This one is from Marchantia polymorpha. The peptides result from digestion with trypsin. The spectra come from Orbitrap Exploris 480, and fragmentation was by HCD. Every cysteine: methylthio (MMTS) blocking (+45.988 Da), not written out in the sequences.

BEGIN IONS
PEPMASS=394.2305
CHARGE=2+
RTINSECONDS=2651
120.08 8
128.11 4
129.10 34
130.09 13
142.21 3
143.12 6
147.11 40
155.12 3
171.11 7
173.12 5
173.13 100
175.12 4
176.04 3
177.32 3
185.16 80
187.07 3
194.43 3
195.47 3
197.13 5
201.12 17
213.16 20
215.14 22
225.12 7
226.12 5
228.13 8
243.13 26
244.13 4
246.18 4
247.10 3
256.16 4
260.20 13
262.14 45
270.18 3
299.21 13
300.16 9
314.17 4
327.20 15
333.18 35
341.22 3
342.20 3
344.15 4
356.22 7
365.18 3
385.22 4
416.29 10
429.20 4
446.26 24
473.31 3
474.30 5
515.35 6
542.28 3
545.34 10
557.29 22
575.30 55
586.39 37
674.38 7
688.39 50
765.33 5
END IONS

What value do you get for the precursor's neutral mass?
Using (m/z − 1.00728) × 2, the mass is 786.446 Da.

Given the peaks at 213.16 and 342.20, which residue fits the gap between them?
They sit 129.04 apart, and that matches glutamate (E) (residue mass 129.04).

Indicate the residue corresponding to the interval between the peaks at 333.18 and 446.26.
The interval measures 113.08 and matches leucine or isoleucine (L/I), residue mass 113.08.

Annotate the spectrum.
147.11 (y1 +K), 262.14 (y2 +D), 333.18 (y3 +A), 446.26 (y4 +L), 575.30 (y5 +E), 688.39 (y6 +L), 213.16 (b2 +VL), 342.20 (b3 +E), 129.10 (y1-H2O), 130.09 (y1-NH3), 244.13 (y2-H2O), 557.29 (y5-H2O), 185.16 (a2), 187.07 (int. AD), 300.16 (int. LAD), 356.22 (int. LEL), 429.20 (int. ELAD)

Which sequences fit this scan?
VLELADK
Conf.: 99%
Competing matches: none
Probable second peptide in the scan: LEAVLSR (2+, m/z 394.24): 175.12 (y1), 243.13 (b2), 314.17 (b3), 474.30 (y4), 545.34 (y5), 674.38 (y6)